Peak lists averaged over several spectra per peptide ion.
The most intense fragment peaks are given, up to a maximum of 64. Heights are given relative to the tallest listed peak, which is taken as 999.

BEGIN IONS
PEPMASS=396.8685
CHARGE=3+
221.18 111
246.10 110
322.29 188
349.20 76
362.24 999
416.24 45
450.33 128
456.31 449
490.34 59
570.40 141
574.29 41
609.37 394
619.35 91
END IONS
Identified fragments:
322.29 → y8+++
362.24 → b3
416.24 → b4-NH3
456.31 → y4
570.40 → y5
619.35 → b5
Proposed peptides:
1) Q[-17.0265]LHAWNATHK [fairly high]
Formula: C54H77N17O14 | Cleavages seen: 4 of 9 | Residues whose order the peaks leave open: Q1-L2, A4-W5, A7-K10

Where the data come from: Origin (species): Escherichia coli. The data were collected using HCD fragmentation. Fragment masses are of low resolution, good to about 0.5 m/z.